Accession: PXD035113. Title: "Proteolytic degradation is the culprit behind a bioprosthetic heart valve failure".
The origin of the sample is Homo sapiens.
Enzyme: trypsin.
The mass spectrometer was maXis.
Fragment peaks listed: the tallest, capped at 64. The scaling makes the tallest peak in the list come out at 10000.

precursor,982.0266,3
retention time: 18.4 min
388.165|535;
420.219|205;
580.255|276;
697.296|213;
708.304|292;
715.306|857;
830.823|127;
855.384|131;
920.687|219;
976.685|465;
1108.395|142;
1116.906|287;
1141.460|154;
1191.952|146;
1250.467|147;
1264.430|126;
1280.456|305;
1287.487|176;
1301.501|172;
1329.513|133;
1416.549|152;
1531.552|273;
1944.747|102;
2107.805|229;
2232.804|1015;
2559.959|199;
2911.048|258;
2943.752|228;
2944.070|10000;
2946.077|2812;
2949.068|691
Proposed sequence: DATC(cam)NC(cam)DYNC(cam)QHYMEC(cam)C(cam)PDFKR, tentative, 60%
Observed mass: 2943.058 Da
Labelled peaks: {"y17^2": 1191.952, "y14": 1944.747, "y15": 2107.805, "prec": 2944.070}